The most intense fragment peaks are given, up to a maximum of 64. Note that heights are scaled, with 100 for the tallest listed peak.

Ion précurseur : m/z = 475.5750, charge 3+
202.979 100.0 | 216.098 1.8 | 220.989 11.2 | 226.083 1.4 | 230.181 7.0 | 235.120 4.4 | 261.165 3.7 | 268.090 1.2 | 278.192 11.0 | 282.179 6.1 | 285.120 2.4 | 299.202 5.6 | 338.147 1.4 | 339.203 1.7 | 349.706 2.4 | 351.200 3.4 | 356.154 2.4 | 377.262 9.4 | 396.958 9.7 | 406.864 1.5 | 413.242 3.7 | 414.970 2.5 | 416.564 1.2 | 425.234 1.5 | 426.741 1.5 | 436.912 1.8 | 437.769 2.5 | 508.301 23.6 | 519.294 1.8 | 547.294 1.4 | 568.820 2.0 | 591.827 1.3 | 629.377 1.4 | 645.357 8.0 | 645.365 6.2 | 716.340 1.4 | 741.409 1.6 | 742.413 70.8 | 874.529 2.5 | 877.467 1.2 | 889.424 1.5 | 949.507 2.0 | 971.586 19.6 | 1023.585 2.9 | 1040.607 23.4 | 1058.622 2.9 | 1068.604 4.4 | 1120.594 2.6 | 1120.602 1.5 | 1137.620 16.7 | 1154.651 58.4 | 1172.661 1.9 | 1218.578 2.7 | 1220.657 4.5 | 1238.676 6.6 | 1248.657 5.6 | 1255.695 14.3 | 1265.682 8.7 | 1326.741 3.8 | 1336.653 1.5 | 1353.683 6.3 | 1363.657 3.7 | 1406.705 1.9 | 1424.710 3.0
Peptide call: ATNS(ph)PK(+4)PHMVPR(+6) - 0.55; alternatively AT(ph)NSPK(+4)PHMVPR(+6) - 0.40
Positional isomers that this scan does not fully resolve.
Protein match: Ankyrin repeat domain-containing protein 17 (ANKRD17, O75179)
Position in protein: 1937-1948
Protein's organism: Homo sapiens
Peak labels, assuming the first: 216.098 internal TN | 230.181 internal PK(+4) | 235.120 internal PH | 261.165 y2-NH3+ | 278.192 y2+ | 356.154 b4-H3PO4+ | 377.262 y3+ | 437.769 y7++ | 508.301 y4+ | 645.357 y5+ | 742.413 y6+ | 874.529 y7+ | 971.586 y8+ | 1040.607 y9-H3PO4+ | 1154.651 y10-H3PO4+ | 1255.695 y11-H3PO4+ | 1336.653 y11-NH3+ | 1353.683 y11+ | 1424.710 precursor+

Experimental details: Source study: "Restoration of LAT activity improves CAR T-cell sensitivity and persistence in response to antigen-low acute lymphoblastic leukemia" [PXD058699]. The biological source of the sample is Homo sapiens. For digestion, trypsin was used. The instrument used was Q Exactive HF-X. The software merged each recognised isotope cluster into one peak at charge 1.